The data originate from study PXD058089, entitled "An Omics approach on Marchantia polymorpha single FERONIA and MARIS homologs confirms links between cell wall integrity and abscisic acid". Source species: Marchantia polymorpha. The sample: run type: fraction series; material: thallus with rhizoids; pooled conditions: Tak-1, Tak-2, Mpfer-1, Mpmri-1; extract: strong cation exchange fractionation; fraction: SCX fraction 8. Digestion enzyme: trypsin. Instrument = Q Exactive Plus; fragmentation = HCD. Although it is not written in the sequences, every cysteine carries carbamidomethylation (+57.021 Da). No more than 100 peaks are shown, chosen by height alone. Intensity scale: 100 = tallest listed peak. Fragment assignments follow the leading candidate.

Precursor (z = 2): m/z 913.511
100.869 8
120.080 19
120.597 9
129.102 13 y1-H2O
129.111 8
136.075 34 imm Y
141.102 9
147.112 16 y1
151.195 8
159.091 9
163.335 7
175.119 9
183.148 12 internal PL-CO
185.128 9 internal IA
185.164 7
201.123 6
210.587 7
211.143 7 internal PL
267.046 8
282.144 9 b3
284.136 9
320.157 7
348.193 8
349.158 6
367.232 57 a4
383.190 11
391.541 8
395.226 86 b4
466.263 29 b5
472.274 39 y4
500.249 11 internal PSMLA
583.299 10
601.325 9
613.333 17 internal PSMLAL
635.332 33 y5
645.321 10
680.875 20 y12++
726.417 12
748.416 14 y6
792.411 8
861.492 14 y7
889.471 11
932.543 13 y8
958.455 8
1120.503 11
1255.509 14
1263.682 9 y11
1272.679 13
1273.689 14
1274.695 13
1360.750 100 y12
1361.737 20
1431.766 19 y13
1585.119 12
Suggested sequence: [-17.0265]-QAVIAPSMLALLYPLDK
Estimated confidence: 0.99
Next best: -
Chemical formula: C86H140N18O23S
Calculated monoisotopic mass: 1825.0059 Da
Intensity explained: 63%
Measured neutral mass: 1825.007 Da
Stretches of unproven order: Q1-V3, S7-L9, P14-D16